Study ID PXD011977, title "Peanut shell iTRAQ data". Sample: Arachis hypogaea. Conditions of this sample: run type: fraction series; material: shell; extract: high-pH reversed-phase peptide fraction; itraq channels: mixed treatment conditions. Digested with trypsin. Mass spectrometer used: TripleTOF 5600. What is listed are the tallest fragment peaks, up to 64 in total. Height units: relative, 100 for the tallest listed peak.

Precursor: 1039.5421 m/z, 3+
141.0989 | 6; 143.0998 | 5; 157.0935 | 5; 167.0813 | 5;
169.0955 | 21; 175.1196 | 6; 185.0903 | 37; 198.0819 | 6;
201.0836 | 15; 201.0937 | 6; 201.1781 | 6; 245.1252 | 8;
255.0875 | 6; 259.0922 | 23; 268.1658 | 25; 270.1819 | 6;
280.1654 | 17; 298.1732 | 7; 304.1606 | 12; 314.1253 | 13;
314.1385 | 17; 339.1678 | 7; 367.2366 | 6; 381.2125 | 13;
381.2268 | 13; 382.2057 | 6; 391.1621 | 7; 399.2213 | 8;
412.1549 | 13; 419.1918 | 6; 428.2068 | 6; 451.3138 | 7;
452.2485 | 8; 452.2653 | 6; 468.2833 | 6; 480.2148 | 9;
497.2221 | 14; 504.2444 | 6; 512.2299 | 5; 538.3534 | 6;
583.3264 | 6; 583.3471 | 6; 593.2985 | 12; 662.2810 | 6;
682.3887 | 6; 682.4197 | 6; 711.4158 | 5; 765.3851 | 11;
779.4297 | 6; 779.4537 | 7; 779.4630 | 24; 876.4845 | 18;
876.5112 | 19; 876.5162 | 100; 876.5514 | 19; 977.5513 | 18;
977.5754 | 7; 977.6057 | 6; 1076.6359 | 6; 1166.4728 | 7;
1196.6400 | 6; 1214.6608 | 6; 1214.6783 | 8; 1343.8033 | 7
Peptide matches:
1. [+42.0106]-AAEPSITAIQFENLVFPAVVTPPGSSK[+304.2054] | probable
Precursor error: -22.6 ppm
Share of listed intensity explained: 34%
Bond coverage: 9 of 26
Species: Arachis hypogaea
Measured neutral mass: 3115.604 Da
Order taken from the database: A1-A2, P4-F16, P17-V19, P23-S25
Assigned peaks:
451.3138: y1
538.3534: y2
779.4537: y5
876.5112: y6
977.5513: y7
1076.6359: y8
1343.8033: y11
185.0903: b2
314.1385: b3
381.2268: y5-18^2
167.0813: b2-18
480.2148: b5-18
593.2985: b6-18
765.3851: b8-18
268.1658: int. PAV
270.1819: int. AVV
339.1678: int. PPGS
367.2366: int. PAVV
391.1621: int. FEN
468.2833: int. PAVVT
504.2444: int. FENL
583.3471: int. PSITAI